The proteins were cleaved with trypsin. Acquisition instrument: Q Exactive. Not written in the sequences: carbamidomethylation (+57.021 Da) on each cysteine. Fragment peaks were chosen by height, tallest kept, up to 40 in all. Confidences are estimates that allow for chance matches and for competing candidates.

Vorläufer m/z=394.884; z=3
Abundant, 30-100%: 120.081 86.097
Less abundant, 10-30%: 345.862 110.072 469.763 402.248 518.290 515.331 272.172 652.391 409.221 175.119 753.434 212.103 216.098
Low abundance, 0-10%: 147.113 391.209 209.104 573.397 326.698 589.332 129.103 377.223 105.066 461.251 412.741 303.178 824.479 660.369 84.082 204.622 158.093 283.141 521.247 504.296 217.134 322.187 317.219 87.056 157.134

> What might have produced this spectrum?
FPNATHIVQR - 99%

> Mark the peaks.
Imm-L/I 86.10 | Imm-N 87.06 | Imm-H 110.07 | Imm-F 120.08 | y1-NH3 158.09 | y1 175.12 | PN internal 212.10 | a2 217.13 | PNA internal 283.14 | y2 303.18 | y5^2 326.70 | y9^3 345.86 | y6^2 377.22 | y3 402.25 | y7^2 412.74 | y8-NH3^2 461.25 | y8^2 469.76 | y4 515.33 | y9^2 518.29 | PNATH internal 521.25 | y5 652.39 | y6 753.43 | y7 824.48
Probable second peptide in the scan: HALSIANSAGIK [z=3] - y1 147.11 | b2 209.10 | y3 317.22 | b3 322.19 | b4 409.22 | y6 589.33 | y7 660.37